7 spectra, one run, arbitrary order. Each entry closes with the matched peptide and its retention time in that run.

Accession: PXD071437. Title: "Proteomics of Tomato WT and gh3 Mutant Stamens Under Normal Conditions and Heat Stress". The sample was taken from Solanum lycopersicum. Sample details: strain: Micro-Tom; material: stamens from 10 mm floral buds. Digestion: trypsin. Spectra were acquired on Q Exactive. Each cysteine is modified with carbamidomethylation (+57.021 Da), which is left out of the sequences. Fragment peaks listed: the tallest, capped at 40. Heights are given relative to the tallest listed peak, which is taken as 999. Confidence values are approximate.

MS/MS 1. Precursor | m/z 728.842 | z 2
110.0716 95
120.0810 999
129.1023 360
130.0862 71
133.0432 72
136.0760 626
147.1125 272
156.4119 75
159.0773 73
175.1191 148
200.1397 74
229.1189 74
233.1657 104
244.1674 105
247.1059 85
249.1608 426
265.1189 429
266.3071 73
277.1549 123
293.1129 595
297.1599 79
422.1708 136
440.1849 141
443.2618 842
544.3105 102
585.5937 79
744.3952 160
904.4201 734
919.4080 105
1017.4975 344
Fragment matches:
| m/z | ion |
|---|---|
| 120.08 | immonium F |
| 129.10 | y1-H2O |
| 130.09 | y1-NH3 |
| 133.04 | immonium C(cam) |
| 136.08 | immonium Y |
| 147.11 | y1 |
| 200.14 | y2-H2O |
| 265.12 | a2 |
| 293.11 | b2 |
| 422.17 | b3-H2O |
| 440.18 | b3 |
| 443.26 | y5 |
| 544.31 | y6 |
| 744.40 | y8 |
| 904.42 | y9 |
| 1017.50 | y10 |
Peptide call: EYFLCAETPGAAK
Match confidence: very high
Elution time: 60.2 minutes

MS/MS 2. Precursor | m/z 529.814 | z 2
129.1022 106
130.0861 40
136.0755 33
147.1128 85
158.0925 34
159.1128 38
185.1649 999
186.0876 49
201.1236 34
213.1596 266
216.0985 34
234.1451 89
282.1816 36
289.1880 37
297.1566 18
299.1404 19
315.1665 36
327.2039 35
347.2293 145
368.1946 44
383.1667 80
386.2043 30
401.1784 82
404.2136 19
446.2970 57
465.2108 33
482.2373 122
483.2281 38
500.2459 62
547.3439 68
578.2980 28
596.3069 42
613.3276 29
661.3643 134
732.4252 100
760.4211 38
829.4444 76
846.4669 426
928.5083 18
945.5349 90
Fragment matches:
| m/z | ion |
|---|---|
| 129.10 | y1-H2O |
| 130.09 | y1-NH3 |
| 147.11 | y1 |
| 158.09 | internal-NA-CO |
| 185.16 | a2 |
| 186.09 | internal-NA |
| 201.12 | internal-TV |
| 213.16 | b2 |
| 216.10 | internal-NT |
| 234.15 | y2 |
| 297.16 | internal-NTV-H2O |
| 315.17 | internal-NTV |
| 327.20 | b3 |
| 347.23 | y3 |
| 386.20 | internal-ANTV |
| 401.18 | internal-NANT |
| 446.30 | y4 |
| 547.34 | y5 |
| 596.31 | b6-NH3 |
| 613.33 | b6 |
| 732.43 | y7 |
| 829.44 | y8-NH3 |
| 846.47 | y8 |
| 928.51 | y9-NH3 |
| 945.53 | y9 |
Peptide call: IVNANTVLSK
Match confidence: very high
Elution time: 45.0 minutes

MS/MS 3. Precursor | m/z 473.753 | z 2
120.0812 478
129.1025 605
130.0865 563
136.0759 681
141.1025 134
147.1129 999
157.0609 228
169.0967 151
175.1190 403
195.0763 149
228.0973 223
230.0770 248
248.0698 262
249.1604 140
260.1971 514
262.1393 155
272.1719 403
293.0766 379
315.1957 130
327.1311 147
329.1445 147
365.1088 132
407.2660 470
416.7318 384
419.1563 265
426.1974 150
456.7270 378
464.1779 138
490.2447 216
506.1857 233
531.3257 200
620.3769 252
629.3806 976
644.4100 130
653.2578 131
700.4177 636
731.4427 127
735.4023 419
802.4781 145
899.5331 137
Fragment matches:
| m/z | ion |
|---|---|
| 120.08 | immonium F |
| 129.10 | y1-H2O |
| 130.09 | y1-NH3 |
| 147.11 | y1 |
| 195.08 | b2-NH3 |
| 260.20 | y2 |
| 327.13 | b3 |
| 329.14 | internal-DNV |
| 407.27 | y3 |
| 416.73 | y7(2+) |
| 426.20 | internal-PDNV |
| 620.38 | y5 |
| 735.40 | y6 |
Peptide call: NPDNVFLK
Match confidence: very high
Elution time: 50.5 minutes

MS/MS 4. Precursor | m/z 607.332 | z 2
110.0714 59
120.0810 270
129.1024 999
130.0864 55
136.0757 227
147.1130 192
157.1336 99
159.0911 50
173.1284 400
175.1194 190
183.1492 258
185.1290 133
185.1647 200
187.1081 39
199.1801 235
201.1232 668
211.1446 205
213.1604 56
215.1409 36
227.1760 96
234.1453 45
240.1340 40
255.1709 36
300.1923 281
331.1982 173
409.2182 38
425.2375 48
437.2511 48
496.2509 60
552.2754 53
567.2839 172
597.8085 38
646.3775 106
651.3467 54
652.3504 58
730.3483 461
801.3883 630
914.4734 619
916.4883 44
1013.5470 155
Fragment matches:
| m/z | ion |
|---|---|
| 136.08 | immonium Y |
| 157.13 | internal-LA-CO |
| 173.13 | a2 |
| 175.12 | y1 |
| 185.13 | internal-LA |
| 185.16 | internal-LV-CO |
| 201.12 | b2 |
| 213.16 | internal-LV |
| 300.19 | b3 |
| 409.22 | y3 |
| 496.25 | y4 |
| 567.28 | y5 |
| 730.35 | y6 |
| 801.39 | y7 |
| 914.47 | y8 |
| 1013.55 | y9 |
Peptide call: SLVLAYASYAR
Match confidence: very high
Elution time: 68.7 minutes

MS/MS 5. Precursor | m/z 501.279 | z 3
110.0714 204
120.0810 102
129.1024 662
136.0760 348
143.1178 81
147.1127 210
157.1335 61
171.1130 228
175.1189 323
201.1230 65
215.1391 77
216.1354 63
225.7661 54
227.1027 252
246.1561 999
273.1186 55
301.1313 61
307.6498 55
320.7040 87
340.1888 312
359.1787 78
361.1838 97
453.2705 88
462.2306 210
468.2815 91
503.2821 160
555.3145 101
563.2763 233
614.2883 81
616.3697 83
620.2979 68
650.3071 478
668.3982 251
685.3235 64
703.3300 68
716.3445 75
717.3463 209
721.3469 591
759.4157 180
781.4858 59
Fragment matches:
| m/z | ion |
|---|---|
| 175.12 | y1 |
| 201.12 | b2 |
| 216.14 | internal-SK |
| 227.10 | internal-PE |
| 246.16 | y2 |
| 340.19 | internal-PEI |
| 361.18 | y3 |
| 453.27 | internal-PEIL |
| 462.23 | y4 |
| 468.28 | internal-KPEI |
| 555.31 | b5 |
| 563.28 | y5 |
| 650.31 | y6 |
| 668.40 | b6 |
| 703.33 | y7-H2O |
| 721.35 | y7 |
| 781.49 | b7 |
Peptide call: LSKPEILASTTDAR
Match confidence: very high
Elution time: 48.4 minutes

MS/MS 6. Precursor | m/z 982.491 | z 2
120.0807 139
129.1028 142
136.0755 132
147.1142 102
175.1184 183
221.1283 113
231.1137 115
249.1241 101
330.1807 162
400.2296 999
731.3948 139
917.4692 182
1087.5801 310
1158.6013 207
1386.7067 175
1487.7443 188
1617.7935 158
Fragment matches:
| m/z | ion |
|---|---|
| 120.08 | immonium F |
| 175.12 | y1 |
| 221.13 | a2 |
| 231.11 | b2-H2O |
| 249.12 | b2 |
| 330.18 | b3-H2O |
| 400.23 | y3 |
| 731.39 | y6 |
| 917.47 | y7 |
| 1087.58 | y9 |
| 1158.60 | y10 |
| 1386.71 | y12 |
| 1487.74 | y13 |
Peptide call: FTVETNNAGLWSMIPQR
Match confidence: very high
Elution time: 88.9 minutes

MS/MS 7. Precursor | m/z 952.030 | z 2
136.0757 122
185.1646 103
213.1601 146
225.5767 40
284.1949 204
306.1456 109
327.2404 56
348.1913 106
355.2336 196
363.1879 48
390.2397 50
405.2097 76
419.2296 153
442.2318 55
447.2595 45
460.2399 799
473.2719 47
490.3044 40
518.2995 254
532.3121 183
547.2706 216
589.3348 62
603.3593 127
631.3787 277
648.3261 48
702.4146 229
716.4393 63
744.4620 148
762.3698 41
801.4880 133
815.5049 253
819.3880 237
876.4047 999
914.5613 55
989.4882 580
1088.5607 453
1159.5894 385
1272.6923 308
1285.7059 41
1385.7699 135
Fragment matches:
| m/z | ion |
|---|---|
| 136.08 | immonium Y |
| 185.16 | a2 |
| 213.16 | b2 |
| 284.19 | b3 |
| 306.15 | internal-AAY |
| 327.24 | a4 |
| 348.19 | internal-AYL |
| 355.23 | b4 |
| 363.19 | y3 |
| 390.24 | internal-YLL |
| 419.23 | internal-IAAY |
| 442.23 | y4-H2O |
| 460.24 | y4 |
| 490.30 | a5 |
| 518.30 | b5 |
| 547.27 | y5 |
| 631.38 | b6 |
| 648.33 | y6 |
| 744.46 | b7 |
| 762.37 | y7 |
| 815.50 | b8 |
| 819.39 | y8 |
| 876.40 | y9 |
| 914.56 | b9 |
| 989.49 | y10 |
| 1088.56 | y11 |
| 1159.59 | y12 |
| 1272.69 | y13 |
| 1385.77 | y14 |
Peptide call: VIAAYLLAVLGGNTSPSEK
Match confidence: very high
Elution time: 106.2 minutes